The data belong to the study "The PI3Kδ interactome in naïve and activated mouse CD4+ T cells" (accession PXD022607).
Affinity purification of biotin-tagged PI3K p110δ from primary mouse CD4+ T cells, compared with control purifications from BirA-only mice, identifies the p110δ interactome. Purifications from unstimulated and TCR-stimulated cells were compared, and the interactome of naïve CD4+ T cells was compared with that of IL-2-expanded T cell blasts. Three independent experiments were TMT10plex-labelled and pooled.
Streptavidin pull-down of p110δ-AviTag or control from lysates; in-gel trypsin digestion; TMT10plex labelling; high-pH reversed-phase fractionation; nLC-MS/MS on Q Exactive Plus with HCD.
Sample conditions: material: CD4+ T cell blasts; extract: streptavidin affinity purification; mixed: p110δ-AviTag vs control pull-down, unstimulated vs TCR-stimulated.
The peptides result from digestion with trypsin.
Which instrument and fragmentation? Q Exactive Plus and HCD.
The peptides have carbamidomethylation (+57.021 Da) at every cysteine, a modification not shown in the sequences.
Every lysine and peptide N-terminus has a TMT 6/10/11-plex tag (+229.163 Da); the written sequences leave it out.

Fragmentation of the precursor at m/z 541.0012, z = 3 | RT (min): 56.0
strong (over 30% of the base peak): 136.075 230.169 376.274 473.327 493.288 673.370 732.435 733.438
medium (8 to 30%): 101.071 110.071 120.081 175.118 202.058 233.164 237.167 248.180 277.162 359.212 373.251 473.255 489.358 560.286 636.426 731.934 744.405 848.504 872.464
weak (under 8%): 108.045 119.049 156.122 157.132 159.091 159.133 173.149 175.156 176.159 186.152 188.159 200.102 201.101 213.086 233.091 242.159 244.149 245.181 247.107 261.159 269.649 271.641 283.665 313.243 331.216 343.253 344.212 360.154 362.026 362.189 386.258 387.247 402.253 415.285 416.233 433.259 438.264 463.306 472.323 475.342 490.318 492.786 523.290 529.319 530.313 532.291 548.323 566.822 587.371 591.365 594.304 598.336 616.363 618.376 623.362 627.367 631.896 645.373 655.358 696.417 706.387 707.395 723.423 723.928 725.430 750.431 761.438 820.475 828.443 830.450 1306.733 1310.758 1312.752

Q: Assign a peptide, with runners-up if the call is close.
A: EGKPDFIK (confident)

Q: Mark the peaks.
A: cleaved tag = 230.169 | y1 = 376.274 | b5++ = 493.288 | y4-H2O = 733.438 | imm(F) = 120.081 | y3 = 636.426 | y5 = 848.504 | b1 = 359.212 | y2 = 489.358 | b3++ = 387.247 | a1 = 331.216 | y7++ = 631.896 | b6++ = 566.822 | b7++ = 623.362 | b2 = 416.233 | int PDF = 360.154 | int GKPD = 627.367 | y2++ = 245.181

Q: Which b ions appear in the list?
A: b1, b2, b3, b5, b6 and b7.

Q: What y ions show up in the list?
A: y1, y2, y3, y5 and y7.

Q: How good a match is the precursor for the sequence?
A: That is an error of -2.3 ppm, since the calculated m/z is 541.0025.